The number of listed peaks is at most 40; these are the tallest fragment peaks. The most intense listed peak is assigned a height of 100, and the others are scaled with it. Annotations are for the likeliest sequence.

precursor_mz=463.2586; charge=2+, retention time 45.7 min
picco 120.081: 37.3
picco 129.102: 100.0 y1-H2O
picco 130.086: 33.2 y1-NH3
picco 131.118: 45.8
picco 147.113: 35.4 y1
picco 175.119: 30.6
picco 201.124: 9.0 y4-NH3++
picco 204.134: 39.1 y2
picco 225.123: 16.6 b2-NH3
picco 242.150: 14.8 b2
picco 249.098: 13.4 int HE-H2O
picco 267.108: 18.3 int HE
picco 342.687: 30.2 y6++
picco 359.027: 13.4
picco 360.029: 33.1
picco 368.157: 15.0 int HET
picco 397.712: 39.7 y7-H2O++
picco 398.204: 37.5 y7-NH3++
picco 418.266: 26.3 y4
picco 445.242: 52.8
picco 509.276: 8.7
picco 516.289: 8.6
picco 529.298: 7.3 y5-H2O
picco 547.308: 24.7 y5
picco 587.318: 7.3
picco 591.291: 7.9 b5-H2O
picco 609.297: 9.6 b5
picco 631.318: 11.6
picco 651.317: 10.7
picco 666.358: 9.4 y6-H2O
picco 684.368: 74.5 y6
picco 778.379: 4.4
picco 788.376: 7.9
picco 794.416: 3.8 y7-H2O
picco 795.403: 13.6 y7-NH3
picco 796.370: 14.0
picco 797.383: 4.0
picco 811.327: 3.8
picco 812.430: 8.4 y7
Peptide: IQHETIGK
Confidence: 99%
Lower-ranked matches: none found
Mods: none
Elemental formula: C40H68N12O13
Matched intensity: 67%
Cleavages seen: 7 of 7
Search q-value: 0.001
Protein match: X-ray repair cross-complementing protein 5 (XRCC5, P13010)
Residues: 118-125
Measured neutral mass: 924.503 Da
Specificity: one end was not made by the enzyme
Stretches of unproven order: none

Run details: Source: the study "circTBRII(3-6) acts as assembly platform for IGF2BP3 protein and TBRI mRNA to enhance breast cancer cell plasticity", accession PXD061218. Derived from Homo sapiens. Recorded for this sample: strain: MDA-MB-231; material: cell lysate; extract: RNA pull-down with biotinylated antisense probe, on-bead tryptic digest. The enzyme used for digestion was trypsin. Spectra from Orbitrap Exploris 480, fragmentation method HCD.